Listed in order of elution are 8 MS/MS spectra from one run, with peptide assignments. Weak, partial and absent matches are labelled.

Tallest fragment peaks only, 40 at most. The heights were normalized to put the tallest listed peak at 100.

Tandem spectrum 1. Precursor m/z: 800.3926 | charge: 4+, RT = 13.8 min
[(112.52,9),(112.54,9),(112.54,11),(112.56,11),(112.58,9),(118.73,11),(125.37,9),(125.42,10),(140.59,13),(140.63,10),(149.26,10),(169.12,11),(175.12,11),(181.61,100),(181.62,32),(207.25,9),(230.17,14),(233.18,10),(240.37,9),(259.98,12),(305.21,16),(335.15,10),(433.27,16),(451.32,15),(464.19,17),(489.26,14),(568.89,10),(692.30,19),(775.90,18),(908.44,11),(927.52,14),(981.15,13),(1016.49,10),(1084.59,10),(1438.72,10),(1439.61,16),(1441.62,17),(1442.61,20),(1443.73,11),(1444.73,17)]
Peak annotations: nothing assigned
Rank 1: unidentified

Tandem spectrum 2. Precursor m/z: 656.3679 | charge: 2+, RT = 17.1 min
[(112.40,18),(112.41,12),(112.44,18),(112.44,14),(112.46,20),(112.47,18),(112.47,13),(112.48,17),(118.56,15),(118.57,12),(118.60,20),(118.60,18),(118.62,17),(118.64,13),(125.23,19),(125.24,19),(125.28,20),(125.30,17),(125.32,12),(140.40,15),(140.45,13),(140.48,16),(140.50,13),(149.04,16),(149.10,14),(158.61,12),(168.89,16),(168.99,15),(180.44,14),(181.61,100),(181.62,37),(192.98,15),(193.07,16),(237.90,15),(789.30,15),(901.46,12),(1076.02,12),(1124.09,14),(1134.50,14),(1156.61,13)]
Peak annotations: nothing assigned
Rank 1: no reliable match

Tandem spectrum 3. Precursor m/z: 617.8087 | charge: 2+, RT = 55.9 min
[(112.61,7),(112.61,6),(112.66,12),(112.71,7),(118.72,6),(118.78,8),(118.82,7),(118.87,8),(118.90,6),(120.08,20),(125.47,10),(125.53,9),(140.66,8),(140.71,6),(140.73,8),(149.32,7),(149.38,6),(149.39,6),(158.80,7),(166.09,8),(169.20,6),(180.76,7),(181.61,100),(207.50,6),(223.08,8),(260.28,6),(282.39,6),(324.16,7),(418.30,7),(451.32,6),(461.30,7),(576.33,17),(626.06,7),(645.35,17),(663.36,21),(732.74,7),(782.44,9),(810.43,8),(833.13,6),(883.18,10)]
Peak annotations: nothing assigned
Rank 1: no reliable match

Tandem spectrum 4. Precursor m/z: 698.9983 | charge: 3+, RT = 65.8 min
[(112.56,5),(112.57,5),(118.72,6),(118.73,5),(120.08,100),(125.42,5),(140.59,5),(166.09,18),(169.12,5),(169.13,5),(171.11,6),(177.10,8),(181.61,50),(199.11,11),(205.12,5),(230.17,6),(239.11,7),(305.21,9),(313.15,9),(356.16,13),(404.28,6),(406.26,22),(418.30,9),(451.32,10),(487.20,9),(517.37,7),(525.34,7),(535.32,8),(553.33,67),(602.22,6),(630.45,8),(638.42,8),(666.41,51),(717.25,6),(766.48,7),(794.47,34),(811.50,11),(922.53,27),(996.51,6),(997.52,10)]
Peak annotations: nothing assigned
Rank 1: unidentified

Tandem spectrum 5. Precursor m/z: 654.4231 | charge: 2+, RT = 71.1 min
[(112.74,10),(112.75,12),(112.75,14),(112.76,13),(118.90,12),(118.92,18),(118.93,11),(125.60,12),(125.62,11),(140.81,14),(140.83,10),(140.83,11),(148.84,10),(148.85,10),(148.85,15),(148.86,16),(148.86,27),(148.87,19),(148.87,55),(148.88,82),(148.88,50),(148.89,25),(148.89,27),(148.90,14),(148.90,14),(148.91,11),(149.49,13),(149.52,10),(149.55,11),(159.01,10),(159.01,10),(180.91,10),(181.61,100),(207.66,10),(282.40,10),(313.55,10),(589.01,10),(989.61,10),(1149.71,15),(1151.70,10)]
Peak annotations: nothing assigned
Rank 1: unidentified

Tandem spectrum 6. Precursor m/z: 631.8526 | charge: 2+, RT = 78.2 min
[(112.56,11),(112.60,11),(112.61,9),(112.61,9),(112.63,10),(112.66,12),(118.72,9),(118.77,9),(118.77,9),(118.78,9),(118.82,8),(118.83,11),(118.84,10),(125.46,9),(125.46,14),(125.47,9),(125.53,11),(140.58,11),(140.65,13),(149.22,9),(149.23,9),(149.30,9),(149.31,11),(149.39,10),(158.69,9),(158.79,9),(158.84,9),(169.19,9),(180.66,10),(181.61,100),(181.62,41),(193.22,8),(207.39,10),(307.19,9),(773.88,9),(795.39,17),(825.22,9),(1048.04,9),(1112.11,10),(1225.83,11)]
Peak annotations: nothing assigned
Rank 1: unknown

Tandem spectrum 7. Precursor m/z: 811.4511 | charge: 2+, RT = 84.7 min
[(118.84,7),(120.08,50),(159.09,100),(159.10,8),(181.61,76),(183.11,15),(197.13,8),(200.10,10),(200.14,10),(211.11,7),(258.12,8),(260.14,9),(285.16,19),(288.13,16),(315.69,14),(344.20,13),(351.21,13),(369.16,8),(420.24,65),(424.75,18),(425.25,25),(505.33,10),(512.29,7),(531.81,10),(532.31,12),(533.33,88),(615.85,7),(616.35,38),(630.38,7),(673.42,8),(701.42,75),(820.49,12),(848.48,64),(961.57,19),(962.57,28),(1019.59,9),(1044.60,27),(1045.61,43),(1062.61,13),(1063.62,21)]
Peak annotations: 420.24 is b1+, 533.33 is b2+, 630.38 is b3+, 701.42 is b4+, 848.48 is b5+, 961.57 is b6+, 1062.61 is b7+, 285.16 is y3-H2O+, 1044.60 is b7-H2O+, 505.33 is a2+, 673.42 is a4+, 820.49 is a5+, 200.10 is internal-AQ, 258.12 is internal-WA, 260.14 is internal-TW-CO, 288.13 is internal-TW, 120.08 is F immonium, 159.09 is W immonium
Rank 1: (+304.21)-DIPAFLTWAQVG (0.90)
Mods: a TMTpro tag on the N-terminus | Formula: C71[13C]7H117N15[15N]2O20 | Error: +2.5 ppm | Protein: Telomerase-binding protein EST1A (SMG6, Q86US8) | Location: 1408-1419

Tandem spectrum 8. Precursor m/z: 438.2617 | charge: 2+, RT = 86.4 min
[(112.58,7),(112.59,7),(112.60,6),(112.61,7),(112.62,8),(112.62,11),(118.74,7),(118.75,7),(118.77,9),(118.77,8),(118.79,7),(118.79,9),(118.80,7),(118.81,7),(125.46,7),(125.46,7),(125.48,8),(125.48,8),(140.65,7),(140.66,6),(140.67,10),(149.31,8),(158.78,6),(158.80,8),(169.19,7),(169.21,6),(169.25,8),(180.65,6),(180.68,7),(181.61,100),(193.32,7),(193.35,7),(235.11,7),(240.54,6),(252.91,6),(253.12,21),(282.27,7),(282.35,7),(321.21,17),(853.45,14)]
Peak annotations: nothing assigned
Rank 1: no confident match

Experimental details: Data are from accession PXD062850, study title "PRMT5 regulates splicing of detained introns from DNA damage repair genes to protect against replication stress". The biological source of the sample is Homo sapiens. Urea lysis, reduction and alkylation, chloroform-methanol precipitation, LysC/trypsin digestion, TMT labelling, basic pH reversed-phase fractionation (96 concatenated to 24, 12 analysed), LC-MS/MS on Orbitrap Eclipse. Experimental condition: material: Merkel cell carcinoma cells. The proteins had been digested by trypsin. Instrument = Orbitrap Eclipse; fragmentation = HCD.